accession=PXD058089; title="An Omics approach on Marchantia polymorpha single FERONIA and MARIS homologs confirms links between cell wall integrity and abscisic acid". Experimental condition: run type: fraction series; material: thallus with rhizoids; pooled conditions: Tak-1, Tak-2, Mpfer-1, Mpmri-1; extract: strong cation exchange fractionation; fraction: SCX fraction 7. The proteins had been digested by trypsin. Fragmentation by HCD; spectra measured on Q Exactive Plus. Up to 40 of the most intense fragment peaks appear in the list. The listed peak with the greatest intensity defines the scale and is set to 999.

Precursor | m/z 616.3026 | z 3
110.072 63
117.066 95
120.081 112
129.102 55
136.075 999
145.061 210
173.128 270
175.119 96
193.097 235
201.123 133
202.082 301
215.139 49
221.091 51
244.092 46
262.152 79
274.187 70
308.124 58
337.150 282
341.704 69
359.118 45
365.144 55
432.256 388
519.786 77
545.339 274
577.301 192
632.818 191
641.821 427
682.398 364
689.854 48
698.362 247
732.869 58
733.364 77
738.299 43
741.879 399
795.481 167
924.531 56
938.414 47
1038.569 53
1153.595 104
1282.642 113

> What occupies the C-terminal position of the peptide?
Arginine, i.e. R.

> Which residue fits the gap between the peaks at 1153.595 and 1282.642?
A difference of 129.047 is observed; it matches glutamate (E), residue mass 129.043.

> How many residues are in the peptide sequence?
17 amino acid residues.

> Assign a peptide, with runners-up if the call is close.
SGGYSIEDNELHIGLSR
Reliability: 99%

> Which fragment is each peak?
| m/z | ion |
|---|---|
| 175.12 | y1+ |
| 262.15 | y2+ |
| 432.26 | y4+ |
| 545.34 | y5+ |
| 682.40 | y6+ |
| 341.70 | y6++ |
| 795.48 | y7+ |
| 924.53 | y8+ |
| 1038.57 | y9+ |
| 519.79 | y9++ |
| 1153.60 | y10+ |
| 577.30 | y10++ |
| 1282.64 | y11+ |
| 641.82 | y11++ |
| 698.36 | y12++ |
| 741.88 | y13++ |
| 145.06 | b2+ |
| 202.08 | b3+ |
| 365.14 | b4+ |
| 632.82 | y11-H2O++ |
| 689.85 | y12-NH3++ |
| 732.87 | y13-H2O++ |
| 733.36 | y13-NH3++ |
| 117.07 | a2+ |
| 337.15 | a4+ |
| 173.13 | internal-SI-CO |
| 193.10 | internal-GY-CO |
| 201.12 | internal-SI |
| 221.09 | internal-GY |
| 244.09 | internal-NE |
| 308.12 | internal-GYS |
| 359.12 | internal-EDN |
| 110.07 | H immonium |
| 136.08 | Y immonium |

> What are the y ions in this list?
y1, y2, y4, y5, y6, y7, y8, y9, y10, y11, y12 and y13.

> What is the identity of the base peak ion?
The peak at m/z 136.075 belongs to Y immonium, i.e. the immonium ion of tyrosine.

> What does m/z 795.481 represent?
The annotation at m/z 795.481 is y7+, which stands for the last 7 residues (LHIGLSR), charge 1+.

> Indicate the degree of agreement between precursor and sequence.
Taking 616.3025 as the calculated m/z, the error equals +0.1 ppm.